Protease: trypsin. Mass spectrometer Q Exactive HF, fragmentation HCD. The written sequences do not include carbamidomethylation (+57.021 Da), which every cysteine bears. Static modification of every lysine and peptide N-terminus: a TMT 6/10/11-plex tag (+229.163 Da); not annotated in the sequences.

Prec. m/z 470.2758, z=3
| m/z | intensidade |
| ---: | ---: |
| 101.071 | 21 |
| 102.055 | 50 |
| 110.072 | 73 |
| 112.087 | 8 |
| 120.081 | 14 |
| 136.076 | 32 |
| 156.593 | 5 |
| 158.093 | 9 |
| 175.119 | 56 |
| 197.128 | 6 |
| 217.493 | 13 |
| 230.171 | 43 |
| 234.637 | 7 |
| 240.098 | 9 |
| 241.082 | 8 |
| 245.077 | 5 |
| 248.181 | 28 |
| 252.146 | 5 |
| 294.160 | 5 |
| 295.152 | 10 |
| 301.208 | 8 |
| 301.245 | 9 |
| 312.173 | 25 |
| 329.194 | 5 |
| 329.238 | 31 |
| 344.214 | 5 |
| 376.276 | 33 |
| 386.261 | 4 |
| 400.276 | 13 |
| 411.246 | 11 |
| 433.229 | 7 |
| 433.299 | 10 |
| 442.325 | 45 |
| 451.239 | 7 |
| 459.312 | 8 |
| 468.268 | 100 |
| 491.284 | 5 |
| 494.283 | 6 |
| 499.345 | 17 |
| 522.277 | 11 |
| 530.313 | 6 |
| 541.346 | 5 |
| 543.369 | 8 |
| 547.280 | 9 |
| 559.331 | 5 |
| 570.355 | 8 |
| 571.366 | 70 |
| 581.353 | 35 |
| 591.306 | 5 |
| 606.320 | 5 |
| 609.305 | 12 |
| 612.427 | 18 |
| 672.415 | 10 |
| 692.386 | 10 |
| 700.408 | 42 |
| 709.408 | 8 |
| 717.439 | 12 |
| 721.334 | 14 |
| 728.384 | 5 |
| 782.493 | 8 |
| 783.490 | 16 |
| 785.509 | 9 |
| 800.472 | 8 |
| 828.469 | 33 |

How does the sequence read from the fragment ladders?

Given a precursor m/z of 470.2758 and a charge of 3+, the neutral mass equals 1407.806 Da.

The y ions, taken from the C-terminus, build up from water plus a proton (19.018):
y1 175.119: +156.101 = R
y3 411.246: +236.127 = a gap, perhaps H + V
y4 468.268: +57.022 = G
y5 581.353: +113.085 = L/I
y6 709.408: +128.055 = Q
What is left from the last y ion to MH+: 699.40 = a gap of unknown composition

b-ion ladder, read starting at the N-terminus, from a single proton (1.007):
b1 329.238: +328.231 = V with the terminal +229.16
b2 442.325: +113.087 = L/I
b3 571.366: +129.041 = E
b4 700.408: +129.042 = E
b5 828.469: +128.061 = Q

That gives VLEEQLG[236.127]R; these steps do not settle the rest. Read L as L or I.

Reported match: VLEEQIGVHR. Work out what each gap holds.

236.127 = VH (calculated 236.127)
The whole peptide comes to 1407.804 Da, against 1407.806 measured.

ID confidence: 99%
Annotation: y4 = 468.268, H immonium = 110.072, b3 = 571.366, y1 = 175.119, E immonium = 102.055, b2 = 442.325, whole tag = 230.171, b4 = 700.408, y5 = 581.353, b5 = 828.469, b1 = 329.238, Q immonium = 101.071, y3 = 411.246, a4 = 672.415, y2-NH3 = 295.152, y6-NH3 = 692.386, y1-NH3 = 158.093, a1 = 301.245, a5 = 800.472, R-NH3 immonium = 112.087, a3 = 543.369, y6 = 709.408, y4-NH3 = 451.239, y4++ = 234.637, y2++ = 156.593